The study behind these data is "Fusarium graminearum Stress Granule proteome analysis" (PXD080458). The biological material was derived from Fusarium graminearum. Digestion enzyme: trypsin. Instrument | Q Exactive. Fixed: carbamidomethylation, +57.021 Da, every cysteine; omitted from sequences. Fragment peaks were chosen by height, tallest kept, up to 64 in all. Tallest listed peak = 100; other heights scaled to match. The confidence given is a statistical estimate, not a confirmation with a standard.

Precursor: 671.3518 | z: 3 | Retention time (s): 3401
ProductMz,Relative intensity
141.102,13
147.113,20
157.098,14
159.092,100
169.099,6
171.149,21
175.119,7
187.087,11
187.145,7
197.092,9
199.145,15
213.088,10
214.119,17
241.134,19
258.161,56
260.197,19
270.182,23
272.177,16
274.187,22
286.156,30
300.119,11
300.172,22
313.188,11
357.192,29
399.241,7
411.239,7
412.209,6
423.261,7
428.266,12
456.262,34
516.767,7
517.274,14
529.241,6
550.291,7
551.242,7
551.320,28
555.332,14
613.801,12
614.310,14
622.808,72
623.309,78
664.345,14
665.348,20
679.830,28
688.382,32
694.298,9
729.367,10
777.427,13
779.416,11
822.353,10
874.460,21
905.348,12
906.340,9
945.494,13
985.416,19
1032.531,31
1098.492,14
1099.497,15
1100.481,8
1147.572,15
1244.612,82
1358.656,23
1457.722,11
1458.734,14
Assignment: VGLWVVNPDSAWHGAYLK - secure
Calculated mass: 2011.0316 Da
Mass error: +1.0 ppm
Intensity explained: 77%
Cleavages seen: 14 of 17
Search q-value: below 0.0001
From protein: UBC core domain-containing protein (FUG_LOCUS89398, A0A2H3HQW4)
Protein positions: 33-50
Protein's organism: Gibberella zeae
Neutral mass: 2011.034 Da
Labelled peaks: 147.113 -> y1, 157.098 -> b2, 159.092 -> imm W, 171.149 -> int VV-CO, 199.145 -> int VV, 213.088 -> int PD, 214.119 -> int VN, 258.161 -> int WV-CO, 260.197 -> y2, 270.182 -> b3, 272.177 -> int LW-CO, 286.156 -> int WV, 300.119 -> int PDS, 300.172 -> int LW, 313.188 -> int VVN, 357.192 -> int GLW, 399.241 -> int LWV, 423.261 -> y3, 428.266 -> a4, 456.262 -> b4, 516.767 -> y9 2+, 551.320 -> y5, 555.332 -> b5, 613.801 -> y11-H2O 2+, 622.808 -> y11 2+, 623.309 -> y11 2+ M+1, 665.348 -> precursor-H2O 3+, 679.830 -> y12 2+, 688.382 -> y6, 694.298 -> int PDSAWH, 729.367 -> y13 2+, 874.460 -> y7, 945.494 -> y8, 1032.531 -> y9, 1244.612 -> y11, 1358.656 -> y12, 1457.722 -> y13, 1458.734 -> y13 M+1